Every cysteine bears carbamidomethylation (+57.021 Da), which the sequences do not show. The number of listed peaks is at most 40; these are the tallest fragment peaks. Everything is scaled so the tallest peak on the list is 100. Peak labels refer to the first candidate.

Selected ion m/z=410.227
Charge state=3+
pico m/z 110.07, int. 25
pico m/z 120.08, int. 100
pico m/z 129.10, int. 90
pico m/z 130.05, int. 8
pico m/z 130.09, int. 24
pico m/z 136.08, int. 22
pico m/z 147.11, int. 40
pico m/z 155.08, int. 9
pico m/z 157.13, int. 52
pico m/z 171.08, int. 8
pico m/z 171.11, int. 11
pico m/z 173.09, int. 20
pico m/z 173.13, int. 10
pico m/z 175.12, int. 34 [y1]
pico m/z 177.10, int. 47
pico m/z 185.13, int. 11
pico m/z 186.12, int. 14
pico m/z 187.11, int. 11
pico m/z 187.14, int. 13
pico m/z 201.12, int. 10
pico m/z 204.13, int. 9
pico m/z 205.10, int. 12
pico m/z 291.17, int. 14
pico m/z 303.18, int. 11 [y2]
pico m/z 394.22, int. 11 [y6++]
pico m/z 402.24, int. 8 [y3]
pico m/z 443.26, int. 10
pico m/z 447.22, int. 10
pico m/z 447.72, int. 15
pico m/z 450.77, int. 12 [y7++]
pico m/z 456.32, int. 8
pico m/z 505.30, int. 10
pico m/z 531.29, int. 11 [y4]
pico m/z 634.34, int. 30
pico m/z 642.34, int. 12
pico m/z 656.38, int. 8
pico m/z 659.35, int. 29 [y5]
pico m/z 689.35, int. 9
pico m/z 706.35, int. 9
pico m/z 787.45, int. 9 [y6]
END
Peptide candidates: {"NDVLKQEVQR": "99%"}
Calculated mass: 1227.6571 Da | Share of listed intensity explained: 16% | Protein: Sedoheptulokinase (SHPK, Q9UHJ6) | Location: 437-446 | Measured neutral mass: 1227.659 Da | Order not fixed by the main ion series: N1-V3

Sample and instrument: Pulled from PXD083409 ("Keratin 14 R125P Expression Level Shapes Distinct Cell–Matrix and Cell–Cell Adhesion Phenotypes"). The sample comes from Homo sapiens. The sample: material: integrin adhesion complexes from keratinocytes; time: 72 h culture; extract: DTBP-crosslinked integrin adhesion complex isolation, in-gel trypsin digestion. The proteins had been digested by trypsin. Analysis was carried out on Q Exactive HF.